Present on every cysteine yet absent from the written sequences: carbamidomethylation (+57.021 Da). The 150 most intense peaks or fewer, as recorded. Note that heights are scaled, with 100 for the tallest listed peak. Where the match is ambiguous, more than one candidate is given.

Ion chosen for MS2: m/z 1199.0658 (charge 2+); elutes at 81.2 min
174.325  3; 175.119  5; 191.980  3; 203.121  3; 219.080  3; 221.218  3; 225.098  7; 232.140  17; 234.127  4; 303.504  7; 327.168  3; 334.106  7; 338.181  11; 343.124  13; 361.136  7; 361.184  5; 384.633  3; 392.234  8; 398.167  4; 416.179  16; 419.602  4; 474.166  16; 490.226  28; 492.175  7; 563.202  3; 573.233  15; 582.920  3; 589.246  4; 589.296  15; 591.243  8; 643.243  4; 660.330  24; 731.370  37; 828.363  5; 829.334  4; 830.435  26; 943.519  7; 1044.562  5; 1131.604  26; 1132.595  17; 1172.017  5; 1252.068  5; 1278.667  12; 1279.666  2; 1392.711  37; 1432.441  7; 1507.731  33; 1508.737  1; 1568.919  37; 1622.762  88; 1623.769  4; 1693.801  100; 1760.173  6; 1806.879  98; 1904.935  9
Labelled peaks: y16 (1693.801), y17 (1806.879), y15 (1622.762), y7 (731.370), y13 (1392.711), y14 (1507.731), y4 (490.226), y11 (1131.604), y8 (830.435), y6 (660.330), y2 (232.140), b5-H2O (474.166), y5 (589.296), b6-H2O (573.233), b4-H2O (343.124), y12 (1278.667), b6 (591.243), b4 (361.136), y9 (943.519), int SDM (334.106), b5 (492.175), y1 (175.119), y10 (1044.562), y3 (361.184), y15 M+1 (1623.769), y12 M+1 (1279.666), y14 M+1 (1508.737)
Assignment: SASDMVLADDNFSTIVAAVEEGR
Match confidence: 0.99
Mods: none; Elemental formula: C100H161N27O39S; Matched intensity: 77%; Bonds covered: 19 of 22; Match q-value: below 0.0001; Protein match: Calcium-transporting ATPase (SMA1, Q27779); Position in protein: 731-753; Measured neutral mass: 2396.117 Da

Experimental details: Source species: Schistosoma mansoni. Protein digestion was performed with trypsin.